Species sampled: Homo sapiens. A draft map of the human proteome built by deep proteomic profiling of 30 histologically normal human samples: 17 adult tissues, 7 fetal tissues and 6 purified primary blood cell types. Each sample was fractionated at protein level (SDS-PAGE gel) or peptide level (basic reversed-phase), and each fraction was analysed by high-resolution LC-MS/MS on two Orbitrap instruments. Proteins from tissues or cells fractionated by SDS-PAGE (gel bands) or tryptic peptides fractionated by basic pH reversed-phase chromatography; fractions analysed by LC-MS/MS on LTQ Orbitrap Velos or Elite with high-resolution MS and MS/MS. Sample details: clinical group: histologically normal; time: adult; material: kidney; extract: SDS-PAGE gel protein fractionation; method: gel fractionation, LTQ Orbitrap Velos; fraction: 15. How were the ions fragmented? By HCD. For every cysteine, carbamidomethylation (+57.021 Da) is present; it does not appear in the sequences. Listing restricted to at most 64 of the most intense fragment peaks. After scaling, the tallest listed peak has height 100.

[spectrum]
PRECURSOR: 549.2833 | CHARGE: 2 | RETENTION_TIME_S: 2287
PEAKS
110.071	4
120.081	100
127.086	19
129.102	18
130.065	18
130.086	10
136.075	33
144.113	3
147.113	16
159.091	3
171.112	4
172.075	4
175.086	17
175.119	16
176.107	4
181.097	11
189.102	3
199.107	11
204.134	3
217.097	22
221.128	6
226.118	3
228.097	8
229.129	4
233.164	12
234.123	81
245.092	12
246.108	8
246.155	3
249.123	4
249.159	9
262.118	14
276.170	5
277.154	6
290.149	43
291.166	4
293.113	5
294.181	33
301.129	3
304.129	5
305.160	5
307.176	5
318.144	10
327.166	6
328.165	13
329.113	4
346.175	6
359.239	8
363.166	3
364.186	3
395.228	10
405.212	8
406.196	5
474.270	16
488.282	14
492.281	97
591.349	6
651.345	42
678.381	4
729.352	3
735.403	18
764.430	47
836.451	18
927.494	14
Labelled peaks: 120.08: imm(F); 129.10: y1-H2O; 130.09: y1-NH3; 147.11: y1; 171.11: int PT-CO; 181.10: int PT-H2O; 199.11: int PT; 221.13: int FT-CO; 228.10: int TGS-H2O; 234.12: a2; 245.09: b2-NH3; 246.11: int TGS; 249.12: int FT; 262.12: b2; 276.17: y2-H2O; 277.15: y2-NH3; 294.18: y2; 328.17: int PTF-H2O; 346.18: int PTF; 363.17: b3; 395.23: y3; 474.27: y4-H2O; 492.28: y4; 591.35: y5; 678.38: y6; 735.40: y7; 836.45: y8
ID: NFTGSVPTFK (0.99)
Modifications: none | Chemical formula: C51H76N12O15 | Precursor error: -3.0 ppm | Protein match: Delta-1-pyrroline-5-carboxylate dehydrogenase, mitochondrial (ALDH4A1, P30038) | Protein's organism: Homo sapiens | Order taken from the database: N1-F2